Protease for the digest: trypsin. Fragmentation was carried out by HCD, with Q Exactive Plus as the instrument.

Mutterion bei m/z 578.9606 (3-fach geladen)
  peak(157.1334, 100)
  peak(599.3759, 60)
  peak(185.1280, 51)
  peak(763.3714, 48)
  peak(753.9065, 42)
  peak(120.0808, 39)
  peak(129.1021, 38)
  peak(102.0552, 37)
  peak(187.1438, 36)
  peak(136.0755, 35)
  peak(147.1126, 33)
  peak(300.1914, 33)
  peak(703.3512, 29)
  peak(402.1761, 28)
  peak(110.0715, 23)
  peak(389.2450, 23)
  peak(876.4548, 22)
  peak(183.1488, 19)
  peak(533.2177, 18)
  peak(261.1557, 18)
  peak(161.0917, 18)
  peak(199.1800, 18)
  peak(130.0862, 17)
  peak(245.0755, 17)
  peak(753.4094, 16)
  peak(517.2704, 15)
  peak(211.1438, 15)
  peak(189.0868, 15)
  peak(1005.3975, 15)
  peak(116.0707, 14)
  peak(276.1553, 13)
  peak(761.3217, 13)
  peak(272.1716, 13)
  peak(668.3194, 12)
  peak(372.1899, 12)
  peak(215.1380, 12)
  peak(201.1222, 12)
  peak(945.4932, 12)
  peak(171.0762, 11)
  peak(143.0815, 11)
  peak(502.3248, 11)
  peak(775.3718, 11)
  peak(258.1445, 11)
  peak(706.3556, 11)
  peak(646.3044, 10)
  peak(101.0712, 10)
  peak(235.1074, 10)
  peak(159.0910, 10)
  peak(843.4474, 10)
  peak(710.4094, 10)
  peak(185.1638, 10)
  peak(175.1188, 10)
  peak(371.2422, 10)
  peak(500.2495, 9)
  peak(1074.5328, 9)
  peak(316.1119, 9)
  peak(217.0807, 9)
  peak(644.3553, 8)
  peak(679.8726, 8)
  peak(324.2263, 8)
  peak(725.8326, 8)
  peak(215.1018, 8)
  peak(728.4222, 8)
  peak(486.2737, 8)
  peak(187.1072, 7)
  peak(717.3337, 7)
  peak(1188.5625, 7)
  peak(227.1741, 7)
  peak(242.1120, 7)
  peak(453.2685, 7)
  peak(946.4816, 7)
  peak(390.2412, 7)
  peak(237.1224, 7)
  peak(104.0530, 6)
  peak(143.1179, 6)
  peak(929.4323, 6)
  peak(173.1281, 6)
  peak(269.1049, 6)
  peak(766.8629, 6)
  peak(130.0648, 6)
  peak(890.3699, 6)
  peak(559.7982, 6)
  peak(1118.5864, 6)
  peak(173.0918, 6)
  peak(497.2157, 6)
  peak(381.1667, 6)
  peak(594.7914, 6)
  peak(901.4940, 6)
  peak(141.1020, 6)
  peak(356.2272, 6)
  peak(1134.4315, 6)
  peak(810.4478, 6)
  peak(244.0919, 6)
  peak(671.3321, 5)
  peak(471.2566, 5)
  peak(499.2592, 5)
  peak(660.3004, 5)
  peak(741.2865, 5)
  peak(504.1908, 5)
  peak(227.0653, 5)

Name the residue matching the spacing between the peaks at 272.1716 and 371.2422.
That is a gap of 99.0706, so it matches valine (V) (residue mass 99.0684).

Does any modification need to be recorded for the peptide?
Yes, as follows: a diglycine remnant of ubiquitin on K7.

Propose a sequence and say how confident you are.
STAEDIK[+114.0429]IGGYDVPR, probability 0.99

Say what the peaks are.
* 102.0552 = imm. E
* 136.0755 = imm. Y
* 161.0917 = a2
* 171.0762 = b2-H2O
* 175.1188 = y1
* 189.0868 = b2
* 242.1120 = b3-H2O
* 272.1716 = y2
* 371.2422 = y3
* 486.2737 = y4
* 504.1908 = b5
* 559.7982 = y9(2+)
* 706.3556 = y6
* 763.3714 = y7
* 876.4548 = y8
* 1118.5864 = y9

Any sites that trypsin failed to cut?
None were missed.